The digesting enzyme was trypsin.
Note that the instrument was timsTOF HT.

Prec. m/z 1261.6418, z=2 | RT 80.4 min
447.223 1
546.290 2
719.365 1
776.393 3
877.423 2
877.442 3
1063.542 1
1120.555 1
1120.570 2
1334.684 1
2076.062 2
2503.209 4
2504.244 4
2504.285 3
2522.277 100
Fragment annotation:
ion	m/z
b4	447.223
b5	546.290
y6	719.365
y7	776.393
y8	877.442
y10	1063.542
y11	1120.555
y13	1334.684
y20	2076.062
parent	2522.277
Ranking: {"ALFDVGTEQQVLTGSVTGSTDQLR": "90%"}
Monoisotopic mass: 2521.2660 Da | Share of listed intensity explained: 88% | Bonds covered: 8 of 23 | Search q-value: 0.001 | Measured neutral mass: 2521.269 Da | Specificity: one end was not made by the enzyme | Residues the ladder does not order: A1-D4, G6-V11, L12-T13, S15-V16, S19-R24